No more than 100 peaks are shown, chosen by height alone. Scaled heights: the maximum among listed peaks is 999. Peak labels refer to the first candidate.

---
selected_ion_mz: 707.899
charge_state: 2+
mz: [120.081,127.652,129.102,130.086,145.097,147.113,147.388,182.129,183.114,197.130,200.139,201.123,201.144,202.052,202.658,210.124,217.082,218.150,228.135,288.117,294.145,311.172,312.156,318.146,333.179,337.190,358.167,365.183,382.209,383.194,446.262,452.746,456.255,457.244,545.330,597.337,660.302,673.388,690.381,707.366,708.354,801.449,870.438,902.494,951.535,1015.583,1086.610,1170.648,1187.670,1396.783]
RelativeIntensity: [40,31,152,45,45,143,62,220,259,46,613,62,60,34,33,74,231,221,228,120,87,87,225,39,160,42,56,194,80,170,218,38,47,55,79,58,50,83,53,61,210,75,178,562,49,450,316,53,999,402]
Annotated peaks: 129.102 y1-H2O, 130.086 y1-NH3, 147.113 y1, 200.139 a2, 201.123 y2-NH3, 201.144 a2 isotope, 210.124 b2-H2O, 218.150 y2, 228.135 b2, 311.172 b3-H2O, 312.156 b3-NH3, 333.179 y3, 382.209 b4-H2O, 383.194 b4-NH3, 446.262 y4, 457.244 TQQV internal, 545.330 y5, 673.388 y6, 801.449 y7, 902.494 y8, 951.535 b9-H2O, 1015.583 y9, 1086.610 y10, 1170.648 y11-NH3, 1187.670 y11
Sequence: QVTALTQQVLDAK (very strong, 99%)
Modified residues: none | Chemical formula: C61H107N17O21 | Monoisotopic mass: 1413.7827 Da | Share of listed intensity explained: 67% | Bond coverage: 11 of 12 | Source protein: Myosin heavy chain, non-muscle isoform X1 (LOC113492215, A0A7E5VAS2) | Measured neutral mass: 1413.783 Da | Stretches of unproven order: Q1-V2

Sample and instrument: Species listed for the study: Spodoptera frugiperda and Trichoplusia ni. Conditions of this sample: strain: High Five; material: cells; extract: tryptic peptides, high pH reversed-phase prefractionated; method: MaxQuant Andromeda peak list, HCD FTMS. The proteins had been digested by trypsin. The software merged each recognised isotope cluster into one peak at charge 1.